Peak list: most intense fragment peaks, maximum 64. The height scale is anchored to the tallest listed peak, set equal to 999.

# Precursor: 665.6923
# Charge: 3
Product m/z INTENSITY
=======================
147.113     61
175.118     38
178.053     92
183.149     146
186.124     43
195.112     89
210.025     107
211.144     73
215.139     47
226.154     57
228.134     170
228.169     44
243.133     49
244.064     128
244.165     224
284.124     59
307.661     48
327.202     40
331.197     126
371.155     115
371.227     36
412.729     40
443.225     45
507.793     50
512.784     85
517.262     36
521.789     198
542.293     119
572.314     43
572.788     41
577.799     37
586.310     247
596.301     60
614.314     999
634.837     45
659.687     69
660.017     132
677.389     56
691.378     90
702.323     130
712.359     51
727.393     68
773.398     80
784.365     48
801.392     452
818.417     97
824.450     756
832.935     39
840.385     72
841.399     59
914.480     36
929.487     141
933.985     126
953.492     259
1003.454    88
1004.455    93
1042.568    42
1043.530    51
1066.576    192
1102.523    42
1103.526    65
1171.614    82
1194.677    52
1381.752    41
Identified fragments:
m/z 147.11: y(1)
m/z 183.15: int PI-CO
m/z 186.12: b(2)
m/z 211.14: int PI
m/z 215.14: int IE-CO
m/z 226.15: y(2)-H2O
m/z 228.17: int VK
m/z 243.13: int IE
m/z 244.17: y(2)
m/z 284.12: int PGE
m/z 307.66: y(6)^2
m/z 331.20: y(3)
m/z 371.16: int PGES
m/z 371.23: int KIE
m/z 412.73: y(8)^2
m/z 443.23: b(4)
m/z 512.78: b(9)-H2O^2
m/z 517.26: y(5)
m/z 521.79: b(9)^2
m/z 542.29: b(5)
m/z 577.80: b(10)-NH3^2
m/z 586.31: b(10)^2
m/z 596.30: y(6)-H2O
m/z 614.31: y(6)
m/z 634.84: b(11)^2
m/z 659.69: precursor-H2O^3
m/z 660.02: precursor-NH3^3
m/z 691.38: b(12)^2
m/z 702.32: b(6)
m/z 727.39: y(7)
m/z 773.40: a(7)
m/z 784.37: b(7)-NH3
m/z 801.39: b(7)
m/z 824.45: y(8)
m/z 832.94: b(15)^2
m/z 929.49: b(8)
m/z 933.99: y(17)^2
m/z 953.49: y(9)
m/z 1042.57: b(9)
m/z 1066.58: y(10)
m/z 1171.61: b(10)
m/z 1194.68: y(11)
m/z 1381.75: b(12)
Putative peptide: KGQEVC(cam)VKIEPIPGESPK (confidence 0.99)
Chemical formula: C87H147N23O28S | Theoretical neutral mass: 1994.0507 Da | Cleavages seen: 15 of 17 | Source protein: Eukaryotic translation initiation factor 5B (Eif5b, Q05D44) | Species: Mus musculus | Neutral mass: 1994.055 Da | Stretches of unproven order: Q3-E4, G14-E15

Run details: Sample from Mus musculus. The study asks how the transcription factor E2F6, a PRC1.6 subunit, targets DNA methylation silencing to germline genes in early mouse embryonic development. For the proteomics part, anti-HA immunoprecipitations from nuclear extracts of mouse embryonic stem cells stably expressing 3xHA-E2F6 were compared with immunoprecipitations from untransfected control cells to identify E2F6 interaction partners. Conditions of this sample: strain: E14TG2a embryonic stem cells; material: nuclear extract; genotype: 3xHA-E2F6 expressing; treatment: anti-HA immunoprecipitation. Acquired on Q Exactive Plus.